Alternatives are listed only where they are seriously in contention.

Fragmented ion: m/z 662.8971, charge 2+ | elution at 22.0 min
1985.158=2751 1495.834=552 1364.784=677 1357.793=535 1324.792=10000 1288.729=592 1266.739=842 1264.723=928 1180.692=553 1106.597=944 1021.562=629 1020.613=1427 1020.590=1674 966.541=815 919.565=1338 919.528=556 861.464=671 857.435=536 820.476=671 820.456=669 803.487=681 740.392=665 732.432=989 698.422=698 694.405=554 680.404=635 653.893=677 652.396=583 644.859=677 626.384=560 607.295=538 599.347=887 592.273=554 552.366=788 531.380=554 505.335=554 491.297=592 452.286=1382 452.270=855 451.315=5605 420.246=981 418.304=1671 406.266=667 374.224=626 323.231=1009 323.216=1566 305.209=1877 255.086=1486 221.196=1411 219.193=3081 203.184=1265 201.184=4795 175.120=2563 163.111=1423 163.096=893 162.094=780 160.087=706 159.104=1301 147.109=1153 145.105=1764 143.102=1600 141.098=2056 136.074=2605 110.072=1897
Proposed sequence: [iTRAQ8plex]-TVGIGAYLAR
Match confidence: 0.90
Modified residues: an iTRAQ 8-plex tag on the N-terminus
Chemical formula: C53[13C]7H101N16[15N]O16
Theoretical neutral mass: 1323.7817 Da
Mass error: -1.6 ppm
Matched intensity: 23%
Measured neutral mass: 1323.780 Da
Order not fixed by the main ion series: G3-A6, L8-A9
Fragment annotation:
1324.79	precursor
136.07	imm Y
175.12	y1
966.54	b7
803.49	b6
653.89	precursor-H2O++
820.48	y8
406.27	b1
919.53	y9
505.34	b2

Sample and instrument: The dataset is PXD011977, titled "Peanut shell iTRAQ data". Sample: Arachis hypogaea. Conditions of this sample: run type: fraction series; material: shell; extract: high-pH reversed-phase peptide fraction; itraq channels: mixed treatment conditions. The protein sample was treated with trypsin for digestion. Recorded on TripleTOF 5600.